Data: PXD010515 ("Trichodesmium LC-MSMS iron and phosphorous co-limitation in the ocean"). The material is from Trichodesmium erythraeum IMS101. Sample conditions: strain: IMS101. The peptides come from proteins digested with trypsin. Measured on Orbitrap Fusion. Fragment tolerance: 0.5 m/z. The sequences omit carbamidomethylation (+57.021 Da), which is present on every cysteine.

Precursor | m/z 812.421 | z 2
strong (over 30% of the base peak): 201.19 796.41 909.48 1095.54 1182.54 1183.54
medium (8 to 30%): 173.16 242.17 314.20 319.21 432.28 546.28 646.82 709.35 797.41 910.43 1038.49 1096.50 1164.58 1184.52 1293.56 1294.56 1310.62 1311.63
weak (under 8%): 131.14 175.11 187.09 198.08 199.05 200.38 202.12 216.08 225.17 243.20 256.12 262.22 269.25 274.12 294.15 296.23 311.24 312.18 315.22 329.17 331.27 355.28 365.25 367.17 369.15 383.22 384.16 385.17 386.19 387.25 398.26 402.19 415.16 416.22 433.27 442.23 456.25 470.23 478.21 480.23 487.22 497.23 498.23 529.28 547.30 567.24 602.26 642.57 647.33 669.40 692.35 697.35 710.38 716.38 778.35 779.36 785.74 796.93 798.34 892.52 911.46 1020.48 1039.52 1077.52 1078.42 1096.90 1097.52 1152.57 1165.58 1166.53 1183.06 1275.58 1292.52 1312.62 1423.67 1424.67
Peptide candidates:
  SLLQSGEISYNLGSR (high)
Formula: C69H114N20O25; Matched intensity: 69%; Bond coverage: 13 of 14; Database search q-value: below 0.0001; From protein: NAD(P)H-quinone oxidoreductase subunit M (ndhM, Q110L9); Protein positions: 83-97; Taxon: Trichodesmium erythraeum; Observed mass: 1622.827 Da
Fragment matches:
173.16	a2
175.11	y1
201.19	b2
262.22	y2
296.23	b3-H2O
314.20	b3
319.21	y3
415.16	y4-NH3
432.28	y4
433.27	y4+i
442.23	b4
546.28	y5
547.30	y5+i
646.82	y12-H2O^2
692.35	y6-NH3
697.35	b7-H2O
709.35	y6
710.38	y6+i
778.35	y7-H2O
779.36	y7-NH3
796.41	y7
892.52	y8-NH3
909.48	y8
910.43	y8+i
1020.48	y9-H2O
1038.49	y9
1039.52	y9+i
1077.52	y10-H2O
1095.54	y10
1096.50	y10+i
1164.58	y11-H2O or a11
1182.54	y11
1292.52	y12-H2O
1293.56	y12-NH3
1294.56	y12-NH3+i
1310.62	y12
1311.63	y12+i
1423.67	y13
1424.67	y13+i